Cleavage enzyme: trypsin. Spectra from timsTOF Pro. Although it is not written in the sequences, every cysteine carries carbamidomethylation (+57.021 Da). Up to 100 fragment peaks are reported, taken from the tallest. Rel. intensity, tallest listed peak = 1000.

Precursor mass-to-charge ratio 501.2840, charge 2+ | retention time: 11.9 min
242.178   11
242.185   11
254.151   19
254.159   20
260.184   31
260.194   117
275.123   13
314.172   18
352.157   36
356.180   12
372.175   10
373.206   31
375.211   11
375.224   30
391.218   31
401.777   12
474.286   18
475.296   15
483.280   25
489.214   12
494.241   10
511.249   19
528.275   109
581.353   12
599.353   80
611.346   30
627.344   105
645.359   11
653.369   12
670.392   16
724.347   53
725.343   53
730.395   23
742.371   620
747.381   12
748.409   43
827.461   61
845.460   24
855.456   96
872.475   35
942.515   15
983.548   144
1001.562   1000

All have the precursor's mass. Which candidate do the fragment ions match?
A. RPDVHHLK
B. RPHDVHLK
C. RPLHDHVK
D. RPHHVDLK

Pick D, RPHHVDLK.

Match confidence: 0.99
Fragment annotation: y2-H2O+ = 242.185, b2+ = 254.159, y2+ = 260.194, int(HH) = 275.123, b5++ = 314.172, int(HVD) = 352.157, int(PHH) = 372.175, b3-H2O+ = 373.206, y3+ = 375.224, b3+ = 391.218, y4+ = 474.286, int(HHVD) = 489.214, b4-NH3+ = 511.249, b4+ = 528.275, a5+ = 599.353, y5+ = 611.346, b5+ = 627.344, b6-H2O+ = 724.347, b6-NH3+ = 725.343, y6-H2O+ = 730.395, b6+ = 742.371, y6+ = 748.409, y7-H2O+ = 827.461, y7+ = 845.460, b7+ = 855.456, precursor+ = 1001.562